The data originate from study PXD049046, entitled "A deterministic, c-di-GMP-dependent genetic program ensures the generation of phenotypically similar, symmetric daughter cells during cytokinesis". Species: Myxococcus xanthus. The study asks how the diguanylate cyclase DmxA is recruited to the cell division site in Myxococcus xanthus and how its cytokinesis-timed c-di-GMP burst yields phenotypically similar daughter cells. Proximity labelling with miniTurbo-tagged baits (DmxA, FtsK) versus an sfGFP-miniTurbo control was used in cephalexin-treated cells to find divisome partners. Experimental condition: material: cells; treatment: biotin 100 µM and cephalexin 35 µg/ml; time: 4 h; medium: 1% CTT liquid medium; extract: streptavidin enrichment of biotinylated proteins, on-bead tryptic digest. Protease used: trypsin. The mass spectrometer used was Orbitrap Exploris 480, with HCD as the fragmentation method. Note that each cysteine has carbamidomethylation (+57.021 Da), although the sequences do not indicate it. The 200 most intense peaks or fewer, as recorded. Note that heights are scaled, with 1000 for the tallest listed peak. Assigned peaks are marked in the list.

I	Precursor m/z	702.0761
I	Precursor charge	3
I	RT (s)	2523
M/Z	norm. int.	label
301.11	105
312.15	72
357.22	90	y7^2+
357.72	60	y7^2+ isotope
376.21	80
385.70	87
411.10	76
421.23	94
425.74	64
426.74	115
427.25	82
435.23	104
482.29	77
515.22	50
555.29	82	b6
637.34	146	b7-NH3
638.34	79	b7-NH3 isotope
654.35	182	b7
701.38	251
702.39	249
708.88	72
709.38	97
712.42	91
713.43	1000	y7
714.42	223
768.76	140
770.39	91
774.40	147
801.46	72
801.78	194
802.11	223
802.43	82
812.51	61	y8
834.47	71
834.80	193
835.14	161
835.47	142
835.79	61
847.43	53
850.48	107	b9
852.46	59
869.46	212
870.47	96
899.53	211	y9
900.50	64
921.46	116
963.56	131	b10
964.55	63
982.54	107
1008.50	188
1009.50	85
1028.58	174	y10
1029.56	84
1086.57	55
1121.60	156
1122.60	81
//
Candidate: QAVAANVPVLLESVPSILGAR, tentative / QAVAANVPVLLESVPSLLGAR, tentative